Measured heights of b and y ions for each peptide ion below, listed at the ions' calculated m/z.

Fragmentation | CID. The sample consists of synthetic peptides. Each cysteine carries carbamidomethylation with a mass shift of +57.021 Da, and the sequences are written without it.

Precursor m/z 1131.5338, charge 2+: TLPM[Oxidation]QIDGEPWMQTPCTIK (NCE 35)
• 1261.6068/100 (y10)
• 1001.4608/31 (b9)
• 1447.6708/30 (y12)
• 618.3279/26 (y5)
• 1562.6978/25 (y13)
• 719.3756/19 (y6)
• 1644.7396/12 (b14)
• 978.4747/11 (y8)
• 847.4342/9 (y7)
• 1543.6920/8 (b13)
• 700.3698/7 (b6)
• 1415.6334/6 (b12)
• 815.3968/6 (b7)
• 1284.5929/6 (b11)
• 1390.6494/6 (y11)
• 1675.7819/5 (y14)
• 1803.8405/4 (y15)
• 1164.5540/2 (y9)
• 872.4182/2 (b8)
• 902.4238/2 (y15(2+))
• 587.2858/2 (b5)
• 838.3945/1 (y14(2+))
• 1901.8230/1 (b16)
• 459.2272/1 (b4)
• 521.2752/1 (y4)
• 781.8525/1 (y13(2+))
• 975.9415/1 (y16(2+))
• 361.2445/1 (y3)
• 724.3391/1 (y12(2+))
• 1950.8759/1 (y16)
• 631.3070/1 (y10(2+))
• 1741.7924/1 (b15)

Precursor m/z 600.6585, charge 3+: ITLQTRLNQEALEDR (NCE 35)
• 793.4183/100 (y13(2+))
• 736.8762/37 (y12(2+))
• 843.9421/29 (y14(2+))
• 672.8469/24 (y11(2+))
• 532.2725/13 (y4)
• 732.3522/9 (y6)
• 419.1885/8 (y3)
• 622.3231/7 (y10(2+))
• 534.8116/7 (b9(2+))
• 634.8515/7 (b11(2+))
• 215.1390/6 (b2)
• 290.1459/5 (y2)
• 826.5145/4 (b7)
• 456.2816/3 (b4)
• 470.7823/3 (b8(2+))
• 713.4304/3 (b6)
• 860.4108/3 (y7)
• 487.7305/3 (y8(2+))
• 940.5574/3 (b8)
• 557.3293/2 (b5)
• 691.3936/2 (b12(2+))
• 974.4537/2 (y8)
• 544.2725/2 (y9(2+))
• 430.7090/2 (y7(2+))
• 813.4283/1 (b14(2+))
• 413.7609/1 (b7(2+))
• 603.3097/1 (y5)
• 175.1190/1 (y1)
• 357.2189/1 (b6(2+))
• 1087.5378/1 (y9)
• 1068.6160/1 (b9)
• 328.2231/1 (b3)
• 366.6798/1 (y6(2+))
• 302.1585/1 (y5(2+))
• 1197.6586/1 (b10)
• 266.6399/1 (y4(2+))
• 1268.6957/1 (b11)
• 210.0979/1 (y3(2+))

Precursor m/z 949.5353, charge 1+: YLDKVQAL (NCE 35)
• 818.4407/100 (b7)
• 619.3450/72 (b5)
• 747.4036/46 (b6)
• 520.2766/26 (b4)
• 673.3879/11 (y6)
• 558.3610/6 (y5)
• 392.1816/6 (b3)
• 277.1547/1 (b2)
• 331.1976/1 (y3)
• 786.4720/1 (y7)
• 430.2660/1 (y4)

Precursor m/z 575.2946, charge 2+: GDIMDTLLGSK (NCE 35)
• 864.4495/100 (y8)
• 733.4091/91 (y7)
• 489.2704/59 (y9(2+))
• 859.4230/35 (b8)
• 291.1663/33 (y3)
• 286.1397/32 (b3)
• 618.3821/31 (y6)
• 404.2504/21 (y4)
• 417.1802/21 (b4)
• 532.2072/19 (b5)
• 746.3389/16 (b7)
• 517.3344/9 (y5)
• 916.4445/8 (b9)
• 977.5336/8 (y9)
• 1003.4765/7 (b10)
• 633.2549/7 (b6)
• 234.1448/5 (y2)
• 546.7839/5 (y10(2+))
• 432.7284/2 (y8(2+))
• 309.6947/1 (y6(2+))
• 173.0557/1 (b2)
• 259.1708/1 (y5(2+))
• 367.2082/1 (y7(2+))

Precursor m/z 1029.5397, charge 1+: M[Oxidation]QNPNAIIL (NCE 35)
• 898.4451/100 (b8)
• 785.3610/84 (b7)
• 640.4028/23 (y6)
• 672.2770/17 (b6)
• 754.4457/8 (y7)
• 601.2399/4 (b5)
• 390.1442/4 (b3)
• 543.3501/1 (y5)
• 882.5043/1 (y8)
• 487.1969/1 (b4)
• 429.3072/1 (y4)